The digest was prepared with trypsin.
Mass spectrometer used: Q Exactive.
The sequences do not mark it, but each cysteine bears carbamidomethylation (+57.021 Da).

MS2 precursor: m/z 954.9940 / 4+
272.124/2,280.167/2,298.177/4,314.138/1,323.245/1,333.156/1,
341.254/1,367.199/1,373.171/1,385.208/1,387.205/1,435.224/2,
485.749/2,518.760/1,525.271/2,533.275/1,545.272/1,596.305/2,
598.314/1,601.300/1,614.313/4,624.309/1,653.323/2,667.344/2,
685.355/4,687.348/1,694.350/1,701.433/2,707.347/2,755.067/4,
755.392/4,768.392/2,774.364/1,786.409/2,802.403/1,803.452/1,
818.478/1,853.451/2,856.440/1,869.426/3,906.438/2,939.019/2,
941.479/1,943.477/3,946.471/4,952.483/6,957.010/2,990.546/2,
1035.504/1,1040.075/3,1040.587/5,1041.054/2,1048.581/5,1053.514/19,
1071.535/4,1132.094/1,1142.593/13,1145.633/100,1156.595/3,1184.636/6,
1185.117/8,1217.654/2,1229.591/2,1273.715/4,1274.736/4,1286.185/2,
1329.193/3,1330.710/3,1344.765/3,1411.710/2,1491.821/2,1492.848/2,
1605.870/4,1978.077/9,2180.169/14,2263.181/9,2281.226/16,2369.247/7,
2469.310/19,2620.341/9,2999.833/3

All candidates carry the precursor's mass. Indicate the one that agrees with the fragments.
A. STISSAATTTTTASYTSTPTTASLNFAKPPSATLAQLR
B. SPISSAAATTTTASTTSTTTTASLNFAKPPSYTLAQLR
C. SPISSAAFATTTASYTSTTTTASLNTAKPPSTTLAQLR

Option B.

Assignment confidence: 99%
Fragment annotation: b3-H2O = 280.167 | b3 = 298.177 | int. NFA = 333.156 | b4-H2O = 367.199 | b4 = 385.208 | b6-H2O = 525.271 | b7-H2O = 596.305 | b7 = 614.313 | b8-H2O = 667.344 | b8 = 685.355 | y6 = 701.433 | b9-H2O = 768.392 | b9 = 786.409 | y14 2+ = 803.452 | b10-H2O = 869.426 | y17 2+ = 939.019 | y19 2+ = 1040.075 | y9 = 1048.581 | b12-H2O = 1071.535 | y21-H2O 2+ = 1132.094 | y10 = 1145.633 | y22 2+ = 1184.636 | b14-H2O = 1229.591 | y11 = 1273.715 | y25 2+ = 1329.193 | y12 = 1344.765 | y13 = 1491.821 | y14 = 1605.870 | y18 = 1978.077 | y20 = 2180.169 | y21-H2O = 2263.181 | y21 = 2281.226 | y23 = 2469.310